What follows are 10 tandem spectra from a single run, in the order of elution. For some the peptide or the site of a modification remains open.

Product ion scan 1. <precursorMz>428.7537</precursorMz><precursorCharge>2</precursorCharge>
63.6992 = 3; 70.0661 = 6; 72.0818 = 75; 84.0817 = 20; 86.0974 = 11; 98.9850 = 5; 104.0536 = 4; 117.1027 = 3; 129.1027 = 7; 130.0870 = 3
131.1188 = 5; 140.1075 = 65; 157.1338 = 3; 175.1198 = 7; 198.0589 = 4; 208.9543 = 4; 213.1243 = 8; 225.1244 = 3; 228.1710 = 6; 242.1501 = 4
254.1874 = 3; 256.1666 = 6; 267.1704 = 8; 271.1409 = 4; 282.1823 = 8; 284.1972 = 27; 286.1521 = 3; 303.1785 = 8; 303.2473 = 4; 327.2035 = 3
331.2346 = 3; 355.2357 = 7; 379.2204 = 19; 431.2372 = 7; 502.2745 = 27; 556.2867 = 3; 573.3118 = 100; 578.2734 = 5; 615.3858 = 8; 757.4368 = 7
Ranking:
1. VK[Propionyl]AAQAGR: 0.90
What each peak is: 175.1198 (y(1)) | 303.1785 (y(3)) | 431.2372 (y(4)) | 502.2745 (y(5)) | 573.3118 (y(6)) | 757.4368 (y(7)) | 379.2204 (y(7)++) | 284.1972 (b(2)) | 355.2357 (b(3)) | 286.1521 (y(3)-NH3) | 556.2867 (y(6)-NH3) | 267.1704 (b(2)-NH3) | 228.1710 (internal-K[Propionyl]A-CO) | 256.1666 (internal-K[Propionyl]A) | 271.1409 (internal-AAQ) | 327.2035 (internal-K[Propionyl]AA) | 72.0818 (imm V)

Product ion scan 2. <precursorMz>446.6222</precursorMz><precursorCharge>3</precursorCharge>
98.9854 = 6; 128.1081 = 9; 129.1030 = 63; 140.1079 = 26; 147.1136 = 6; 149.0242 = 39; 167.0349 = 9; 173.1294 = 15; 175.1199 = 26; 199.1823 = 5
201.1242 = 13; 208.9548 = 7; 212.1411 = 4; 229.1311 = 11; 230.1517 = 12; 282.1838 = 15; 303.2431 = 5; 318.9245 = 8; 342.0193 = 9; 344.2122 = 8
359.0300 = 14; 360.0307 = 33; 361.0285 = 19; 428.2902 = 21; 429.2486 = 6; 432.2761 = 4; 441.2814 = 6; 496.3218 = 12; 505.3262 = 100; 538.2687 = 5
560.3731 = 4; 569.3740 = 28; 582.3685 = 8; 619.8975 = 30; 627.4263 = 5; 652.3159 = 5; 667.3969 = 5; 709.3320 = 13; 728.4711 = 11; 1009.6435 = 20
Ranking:
1. VTKPK[Propionyl]TAKPK[Propionyl]K: 0.85
What each peak is: 147.1136 (y(1)) | 428.2902 (y(3)) | 627.4263 (y(5)) | 728.4711 (y(6)) | 1009.6435 (y(8)) | 505.3262 (y(8)++) | 569.3740 (y(9)++) | 619.8975 (y(10)++) | 201.1242 (b(2)) | 129.1030 (y(1)-H2O) | 496.3218 (y(8)-H2O++) | 560.3731 (y(9)-H2O++) | 173.1294 (a(2)) | 212.1411 (internal-TK-H2O) | 230.1517 (internal-TK) | 282.1838 (internal-PK[Propionyl])

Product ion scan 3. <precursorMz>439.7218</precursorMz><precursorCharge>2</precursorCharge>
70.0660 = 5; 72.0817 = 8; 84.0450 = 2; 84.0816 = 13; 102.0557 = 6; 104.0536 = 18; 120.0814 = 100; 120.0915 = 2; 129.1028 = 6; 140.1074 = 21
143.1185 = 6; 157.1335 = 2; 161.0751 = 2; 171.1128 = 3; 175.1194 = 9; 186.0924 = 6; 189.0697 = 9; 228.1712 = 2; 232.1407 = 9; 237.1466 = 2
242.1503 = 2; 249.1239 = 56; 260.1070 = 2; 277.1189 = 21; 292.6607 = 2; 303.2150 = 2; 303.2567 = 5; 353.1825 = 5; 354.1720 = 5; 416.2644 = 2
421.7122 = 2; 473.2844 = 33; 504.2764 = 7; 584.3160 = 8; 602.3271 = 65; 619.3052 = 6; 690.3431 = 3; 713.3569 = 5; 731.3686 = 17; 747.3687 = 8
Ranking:
1. FEEGK[Propionyl]GR: 0.90
What each peak is: 175.1194 (y(1)) | 232.1407 (y(2)) | 416.2644 (y(3)) | 473.2844 (y(4)) | 237.1466 (y(4)++) | 602.3271 (y(5)) | 731.3686 (y(6)) | 277.1189 (b(2)) | 584.3160 (y(5)-H2O) | 292.6607 (y(5)-H2O++) | 713.3569 (y(6)-H2O) | 249.1239 (a(2)) | 242.1503 (internal-GK[Propionyl]) | 84.0450 (imm E-H2O) | 102.0557 (imm E) | 120.0814 (imm F)

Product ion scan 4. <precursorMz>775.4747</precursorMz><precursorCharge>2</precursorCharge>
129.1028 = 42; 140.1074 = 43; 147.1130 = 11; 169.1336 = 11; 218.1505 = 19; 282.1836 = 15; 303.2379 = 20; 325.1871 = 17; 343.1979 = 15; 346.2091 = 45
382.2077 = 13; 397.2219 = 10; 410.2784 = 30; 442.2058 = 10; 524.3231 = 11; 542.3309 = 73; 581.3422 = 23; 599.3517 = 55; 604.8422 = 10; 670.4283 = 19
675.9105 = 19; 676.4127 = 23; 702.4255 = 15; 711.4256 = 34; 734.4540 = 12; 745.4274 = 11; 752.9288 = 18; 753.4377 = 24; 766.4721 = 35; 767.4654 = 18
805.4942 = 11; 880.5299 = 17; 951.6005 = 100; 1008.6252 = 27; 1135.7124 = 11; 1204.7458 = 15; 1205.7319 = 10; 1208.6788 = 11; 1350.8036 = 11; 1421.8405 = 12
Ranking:
1. KAGGTK[Propionyl]PK[Propionyl]KPVGAAK: 0.90
What each peak is: 147.1130 (y(1)) | 218.1505 (y(2)) | 346.2091 (y(4)) | 542.3309 (y(6)) | 670.4283 (y(7)) | 951.6005 (y(9)) | 1135.7124 (y(10)) | 1350.8036 (y(13)) | 675.9105 (y(13)++) | 1421.8405 (y(14)) | 711.4256 (y(14)++) | 599.3517 (b(6)) | 880.5299 (b(8)) | 1008.6252 (b(9)) | 1204.7458 (b(11)) | 702.4255 (b(14)++) | 129.1028 (y(1)-H2O) | 397.2219 (b(5)-H2O) | 581.3422 (b(6)-H2O) | 766.4721 (precursor-H2O++) | 282.1836 (internal-K[Propionyl]P) | 325.1871 (internal-PVGA) | 343.1979 (internal-GTK[Propionyl]) | 410.2784 (internal-PK[Propionyl]K) | 676.4127 (y(13)++ isotope)

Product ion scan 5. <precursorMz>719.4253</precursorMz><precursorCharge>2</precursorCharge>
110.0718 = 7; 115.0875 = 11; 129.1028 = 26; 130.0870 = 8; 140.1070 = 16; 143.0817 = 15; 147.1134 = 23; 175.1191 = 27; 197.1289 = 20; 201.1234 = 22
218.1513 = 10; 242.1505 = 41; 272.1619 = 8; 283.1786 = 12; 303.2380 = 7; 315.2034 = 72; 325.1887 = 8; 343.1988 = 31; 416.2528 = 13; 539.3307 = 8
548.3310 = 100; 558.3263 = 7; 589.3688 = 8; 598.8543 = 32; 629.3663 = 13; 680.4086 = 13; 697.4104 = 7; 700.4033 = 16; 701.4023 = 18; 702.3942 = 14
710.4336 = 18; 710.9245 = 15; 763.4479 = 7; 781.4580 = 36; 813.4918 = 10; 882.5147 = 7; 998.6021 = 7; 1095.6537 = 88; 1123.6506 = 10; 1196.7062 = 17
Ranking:
1. AAVTPGKK[Propionyl]AAATPAK: 0.80
2. AAVTPGK[Propionyl]KAAATPAK: 0.05
What each peak is for the first candidate: 147.1134 (y(1)) | 218.1513 (y(2)) | 315.2034 (y(3)) | 416.2528 (y(4)) | 558.3263 (y(6)) | 629.3663 (y(7)) | 813.4918 (y(8)) | 998.6021 (y(10)) | 1095.6537 (y(11)) | 548.3310 (y(11)++) | 1196.7062 (y(12)) | 598.8543 (y(12)++) | 143.0817 (b(2)) | 242.1505 (b(3)) | 343.1988 (b(4)) | 1123.6506 (b(12)) | 129.1028 (y(1)-H2O) | 130.0870 (y(1)-NH3) | 201.1234 (y(2)-NH3) | 539.3307 (y(11)-H2O++) | 325.1887 (b(4)-H2O) | 115.0875 (a(2)) | 272.1619 (internal-AVT) | 283.1786 (internal-PGK)

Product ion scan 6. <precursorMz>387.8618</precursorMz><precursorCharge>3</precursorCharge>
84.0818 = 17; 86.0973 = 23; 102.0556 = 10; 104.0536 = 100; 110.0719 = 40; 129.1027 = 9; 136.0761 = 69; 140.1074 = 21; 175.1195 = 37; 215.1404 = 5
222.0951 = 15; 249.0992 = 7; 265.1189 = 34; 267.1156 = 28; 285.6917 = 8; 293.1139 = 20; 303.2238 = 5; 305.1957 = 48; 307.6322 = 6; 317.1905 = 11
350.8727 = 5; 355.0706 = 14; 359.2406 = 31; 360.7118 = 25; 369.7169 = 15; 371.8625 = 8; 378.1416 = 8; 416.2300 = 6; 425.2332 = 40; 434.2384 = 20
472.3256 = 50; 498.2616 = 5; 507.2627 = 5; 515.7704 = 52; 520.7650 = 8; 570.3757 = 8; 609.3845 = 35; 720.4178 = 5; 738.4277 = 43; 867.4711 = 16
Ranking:
1. MYEEHLK[Propionyl]R: 0.90
What each peak is: 175.1195 (y(1)) | 359.2406 (y(2)) | 472.3256 (y(3)) | 609.3845 (y(4)) | 305.1957 (y(4)++) | 738.4277 (y(5)) | 369.7169 (y(5)++) | 867.4711 (y(6)) | 434.2384 (y(6)++) | 515.7704 (y(7)++) | 720.4178 (y(5)-H2O) | 360.7118 (y(5)-H2O++) | 425.2332 (y(6)-H2O++) | 507.2627 (y(7)-NH3++) | 267.1156 (a(2)) | 265.1189 (internal-YE-CO) | 293.1139 (internal-YE) | 86.0973 (imm L/I) | 102.0556 (imm E) | 104.0536 (imm M) | 110.0719 (imm H) | 136.0761 (imm Y)

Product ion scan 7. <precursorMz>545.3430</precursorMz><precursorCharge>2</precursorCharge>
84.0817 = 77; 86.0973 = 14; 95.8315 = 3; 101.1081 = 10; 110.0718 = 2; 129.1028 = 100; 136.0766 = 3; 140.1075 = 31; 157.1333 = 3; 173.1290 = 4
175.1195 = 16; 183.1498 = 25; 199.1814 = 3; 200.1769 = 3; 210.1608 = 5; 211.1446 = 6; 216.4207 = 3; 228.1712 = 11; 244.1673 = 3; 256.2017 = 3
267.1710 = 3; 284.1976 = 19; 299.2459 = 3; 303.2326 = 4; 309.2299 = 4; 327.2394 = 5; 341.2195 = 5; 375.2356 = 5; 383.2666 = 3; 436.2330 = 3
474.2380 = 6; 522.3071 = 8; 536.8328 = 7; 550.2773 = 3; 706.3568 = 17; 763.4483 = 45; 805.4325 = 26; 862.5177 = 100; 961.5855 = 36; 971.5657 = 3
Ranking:
1. KVVGK[Propionyl]FSIR: 0.90
What each peak is: 175.1195 (y(1)) | 375.2356 (y(3)) | 522.3071 (y(4)) | 763.4483 (y(6)) | 862.5177 (y(7)) | 961.5855 (y(8)) | 228.1712 (b(2)) | 327.2394 (b(3)) | 210.1608 (b(2)-H2O) | 211.1446 (b(2)-NH3) | 309.2299 (b(3)-H2O) | 101.1081 (a(1)) | 200.1769 (a(2)) | 299.2459 (a(3)) | 536.8328 (precursor-NH3++) | 341.2195 (internal-VGK[Propionyl]) | 84.0817 (imm K-NH3) | 86.0973 (imm L/I)

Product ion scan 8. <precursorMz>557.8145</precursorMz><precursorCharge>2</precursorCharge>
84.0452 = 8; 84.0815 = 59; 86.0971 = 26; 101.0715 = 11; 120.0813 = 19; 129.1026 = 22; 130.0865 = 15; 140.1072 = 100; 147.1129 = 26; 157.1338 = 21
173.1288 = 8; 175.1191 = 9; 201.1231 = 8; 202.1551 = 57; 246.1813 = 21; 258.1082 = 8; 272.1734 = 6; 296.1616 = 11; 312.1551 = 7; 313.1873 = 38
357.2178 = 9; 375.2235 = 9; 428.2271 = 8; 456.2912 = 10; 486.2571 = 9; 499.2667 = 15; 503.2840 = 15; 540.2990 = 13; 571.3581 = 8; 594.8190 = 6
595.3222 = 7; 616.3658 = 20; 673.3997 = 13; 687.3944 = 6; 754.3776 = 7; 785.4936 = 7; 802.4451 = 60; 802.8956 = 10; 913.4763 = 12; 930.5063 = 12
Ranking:
1. K[Propionyl]QWLQEVK: 0.90
What each peak is: 147.1129 (y(1)) | 246.1813 (y(2)) | 375.2235 (y(3)) | 503.2840 (y(4)) | 616.3658 (y(5)) | 802.4451 (y(6)) | 930.5063 (y(7)) | 313.1873 (b(2)) | 499.2667 (b(3)) | 129.1026 (y(1)-H2O) | 130.0865 (y(1)-NH3) | 357.2178 (y(3)-H2O) | 486.2571 (y(4)-NH3) | 913.4763 (y(7)-NH3) | 296.1616 (b(2)-NH3) | 595.3222 (b(4)-NH3) | 157.1338 (a(1)) | 258.1082 (internal-QE) | 428.2271 (internal-QWL) | 84.0452 (imm E-H2O) | 84.0815 (imm K-NH3) | 86.0971 (imm L/I) | 101.0715 (imm Q)

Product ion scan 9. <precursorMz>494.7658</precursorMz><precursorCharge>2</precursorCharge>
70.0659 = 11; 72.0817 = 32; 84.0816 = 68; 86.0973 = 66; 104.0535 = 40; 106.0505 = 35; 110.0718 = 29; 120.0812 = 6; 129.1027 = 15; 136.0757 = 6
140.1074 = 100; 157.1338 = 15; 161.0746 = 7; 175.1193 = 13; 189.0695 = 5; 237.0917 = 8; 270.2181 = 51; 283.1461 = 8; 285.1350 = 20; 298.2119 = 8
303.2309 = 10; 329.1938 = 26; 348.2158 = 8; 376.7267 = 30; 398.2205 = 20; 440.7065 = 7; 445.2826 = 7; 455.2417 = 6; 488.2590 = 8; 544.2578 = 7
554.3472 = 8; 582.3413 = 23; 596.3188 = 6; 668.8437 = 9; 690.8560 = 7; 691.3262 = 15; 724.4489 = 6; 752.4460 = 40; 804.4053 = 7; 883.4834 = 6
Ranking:
1. K[Propionyl]LFHLGMS: 0.85
What each peak is: 106.0505 (y(1)) | 237.0917 (y(2)) | 544.2578 (y(5)) | 691.3262 (y(6)) | 804.4053 (y(7)) | 298.2119 (b(2)) | 445.2826 (b(3)) | 582.3413 (b(4)) | 348.2158 (b(5)++) | 752.4460 (b(6)) | 376.7267 (b(6)++) | 883.4834 (b(7)) | 157.1338 (a(1)) | 270.2181 (a(2)) | 554.3472 (a(4)) | 724.4489 (a(6)) | 161.0746 (internal-GM-CO) | 189.0695 (internal-GM) | 285.1350 (internal-FH) | 398.2205 (internal-LFH) | 455.2417 (internal-FHLG) | 86.0973 (imm L/I) | 104.0535 (imm M) | 110.0718 (imm H) | 120.0812 (imm F)

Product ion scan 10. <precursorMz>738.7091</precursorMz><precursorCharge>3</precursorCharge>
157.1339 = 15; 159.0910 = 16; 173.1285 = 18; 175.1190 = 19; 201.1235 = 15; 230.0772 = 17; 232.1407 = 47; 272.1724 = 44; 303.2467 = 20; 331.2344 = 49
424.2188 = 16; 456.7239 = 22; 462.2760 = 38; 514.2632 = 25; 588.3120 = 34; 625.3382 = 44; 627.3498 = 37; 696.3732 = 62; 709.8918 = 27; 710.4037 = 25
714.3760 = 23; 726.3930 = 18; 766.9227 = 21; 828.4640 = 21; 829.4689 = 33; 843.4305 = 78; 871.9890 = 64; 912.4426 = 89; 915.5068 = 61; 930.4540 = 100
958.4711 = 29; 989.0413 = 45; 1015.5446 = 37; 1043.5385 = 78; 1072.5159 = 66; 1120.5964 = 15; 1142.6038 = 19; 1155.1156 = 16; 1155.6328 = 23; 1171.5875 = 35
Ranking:
1. RLEDLSESIVNDFAYMK[Propionyl]K: 0.90
What each peak is: 331.2344 (y(2)) | 462.2760 (y(3)) | 625.3382 (y(4)) | 696.3732 (y(5)) | 958.4711 (y(7)) | 1072.5159 (y(8)) | 1171.5875 (y(9)) | 514.2632 (b(4)) | 627.3498 (b(5)) | 714.3760 (b(6)) | 843.4305 (b(7)) | 930.4540 (b(8)) | 1043.5385 (b(9)) | 1142.6038 (b(10)) | 912.4426 (b(8)-H2O) | 456.7239 (b(8)-H2O++) | 1015.5446 (a(9)) | 173.1285 (internal-LS-CO) | 201.1235 (internal-LS) | 230.0772 (internal-ND)

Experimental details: This sample is of Homo sapiens origin. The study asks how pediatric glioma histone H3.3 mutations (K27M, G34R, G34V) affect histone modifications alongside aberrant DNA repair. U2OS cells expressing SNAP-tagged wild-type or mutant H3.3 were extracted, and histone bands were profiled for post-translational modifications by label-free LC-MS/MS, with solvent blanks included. Conditions of this sample: strain: U2OS; material: cells (histone gel bands from total extract). Enzymatic digestion was performed using trypsin. Mass spectrometer Q Exactive HF, fragmentation HCD.